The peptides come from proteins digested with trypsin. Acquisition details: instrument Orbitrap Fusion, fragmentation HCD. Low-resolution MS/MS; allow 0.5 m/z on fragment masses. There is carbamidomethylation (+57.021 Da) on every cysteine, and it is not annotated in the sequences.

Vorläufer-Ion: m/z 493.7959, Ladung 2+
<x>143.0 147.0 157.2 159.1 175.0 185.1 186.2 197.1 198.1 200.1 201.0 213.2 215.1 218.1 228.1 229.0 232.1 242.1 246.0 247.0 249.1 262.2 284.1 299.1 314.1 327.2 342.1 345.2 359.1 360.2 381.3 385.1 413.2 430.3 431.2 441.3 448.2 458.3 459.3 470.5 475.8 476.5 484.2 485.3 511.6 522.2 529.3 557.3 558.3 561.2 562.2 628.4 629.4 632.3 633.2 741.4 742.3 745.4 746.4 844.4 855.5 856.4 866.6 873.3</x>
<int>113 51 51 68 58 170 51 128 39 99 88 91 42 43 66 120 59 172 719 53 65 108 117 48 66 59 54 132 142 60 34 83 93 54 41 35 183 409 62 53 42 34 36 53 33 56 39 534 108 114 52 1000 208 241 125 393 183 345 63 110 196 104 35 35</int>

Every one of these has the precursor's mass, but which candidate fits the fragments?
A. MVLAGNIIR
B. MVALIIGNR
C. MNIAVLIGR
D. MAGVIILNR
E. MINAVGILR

C.

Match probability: 0.99
Marked peaks:
m/z 175.0: y1
m/z 215.1: y2-NH3
m/z 218.1: a2
m/z 228.1: b2-H2O
m/z 229.0: b2-NH3
m/z 232.1: y2
m/z 246.0: b2
m/z 327.2: y3-H2O
m/z 342.1: b3-NH3
m/z 345.2: y3
m/z 359.1: b3
m/z 413.2: b4-NH3
m/z 430.3: b4
m/z 441.3: y4-NH3
m/z 458.3: y4
m/z 459.3: y4+i
m/z 529.3: b5
m/z 557.3: y5
m/z 558.3: y5+i
m/z 628.4: y6
m/z 629.4: y6+i
m/z 741.4: y7
m/z 742.3: y7+i
m/z 855.5: y8
m/z 856.4: y8+i